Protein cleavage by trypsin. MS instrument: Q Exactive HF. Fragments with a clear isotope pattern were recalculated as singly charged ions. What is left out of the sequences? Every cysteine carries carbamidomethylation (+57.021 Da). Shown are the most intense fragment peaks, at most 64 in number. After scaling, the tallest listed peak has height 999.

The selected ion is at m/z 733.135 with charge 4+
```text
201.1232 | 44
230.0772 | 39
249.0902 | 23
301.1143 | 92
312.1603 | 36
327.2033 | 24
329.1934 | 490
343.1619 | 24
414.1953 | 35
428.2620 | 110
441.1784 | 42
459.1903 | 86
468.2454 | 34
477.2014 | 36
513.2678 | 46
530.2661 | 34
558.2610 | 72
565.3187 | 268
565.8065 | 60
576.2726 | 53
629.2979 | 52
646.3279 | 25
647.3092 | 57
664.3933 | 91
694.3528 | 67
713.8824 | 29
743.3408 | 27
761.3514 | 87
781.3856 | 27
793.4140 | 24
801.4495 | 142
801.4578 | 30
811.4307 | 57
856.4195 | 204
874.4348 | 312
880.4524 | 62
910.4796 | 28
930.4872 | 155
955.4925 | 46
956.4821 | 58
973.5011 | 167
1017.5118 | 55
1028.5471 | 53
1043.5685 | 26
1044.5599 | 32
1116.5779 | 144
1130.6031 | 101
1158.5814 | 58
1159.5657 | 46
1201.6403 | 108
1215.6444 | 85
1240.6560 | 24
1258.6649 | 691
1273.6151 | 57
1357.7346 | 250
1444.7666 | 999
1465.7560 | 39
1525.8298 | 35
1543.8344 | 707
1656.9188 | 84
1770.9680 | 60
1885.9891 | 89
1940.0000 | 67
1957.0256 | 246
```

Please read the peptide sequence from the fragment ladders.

The 4+ precursor at m/z 733.135 corresponds to a neutral mass of 2928.511 Da.

Take water plus a proton (19.018) as the start and read the y series from the C-terminus:
y? 329.1934: +310.1756 = a stretch of undetermined residues
y? 428.2620: +99.0686 = V
y? 565.3187: +137.0567 = H
y? 664.3933: +99.0746 = V
y? 801.4495: +137.0562 = H
y? 930.4872: +129.0377 = E
y? 1043.5685: +113.0813 = L/I
y? 1130.6031: +87.0346 = S
y? 1201.6403: +71.0372 = A
y? 1258.6649: +57.0246 = G
y? 1357.7346: +99.0697 = V
y? 1444.7666: +87.0320 = S
y? 1543.8344: +99.0678 = V
y? 1656.9188: +113.0844 = L/I
y? 1770.9680: +114.0492 = N
y? 1885.9891: +115.0211 = D
y? 1957.0256: +71.0365 = A
Delta mass, final y ion to intact peptide (MH+): 972.49 = a stretch of undetermined residues

From a start of one proton (1.007), the b ions read from the N-terminal end:
b? 477.2014: +476.1941 = a stretch of undetermined residues
b? 576.2726: +99.0712 = V
b? 647.3092: +71.0366 = A
b? 761.3514: +114.0422 = N
b? 874.4348: +113.0834 = L/I
b? 973.5011: +99.0663 = V
b? 1159.5657: +186.0646 = a gap (could be W, or A + D, or E + G, in either order)
b? 1273.6151: +114.0494 = N

Sequence with mass gaps: [gap 476.1941]VANLVADNLVSVGASLEHVHV[gap 310.1756]. L = Leu or Ile.

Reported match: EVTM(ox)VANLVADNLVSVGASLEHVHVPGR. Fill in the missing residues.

476.1941 = EVTM(ox) (calculated 476.194)
310.1756 = PGR (calculated 310.175)
The whole peptide comes to 2928.513 Da, against 2928.511 measured.

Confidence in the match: 99%
Explained peaks: 329.19 is y3, 428.26 is y4, 565.32 is y5, 664.39 is y6, 801.45 is y7, 930.49 is y8, 1043.57 is y9, 1130.60 is y10, 565.81 is y10++, 1201.64 is y11, 1258.66 is y12, 1357.73 is y13, 1444.77 is y14, 1543.83 is y15, 1656.92 is y16, 1770.97 is y17, 1885.99 is y18, 1957.03 is y19, 1028.55 is y20++, 477.20 is b4, 576.27 is b5, 647.31 is b6, 761.35 is b7, 874.43 is b8, 973.50 is b9, 1159.57 is b11, 1273.62 is b12, 1240.66 is y12-H2O, 713.88 is y14-H2O++, 1525.83 is y15-H2O, 1940.00 is y19-NH3, 459.19 is b4-H2O, 558.26 is b5-H2O, 629.30 is b6-H2O, 743.34 is b7-H2O, 856.42 is b8-H2O, 955.49 is b9-H2O, 956.48 is b9-NH3, 201.12 is a2, 230.08 is DN internal, 249.09 is TM(ox) internal, 301.11 is ADN internal, 327.20 is NLV internal, 343.16 is DNL internal, 414.20 is ADNL internal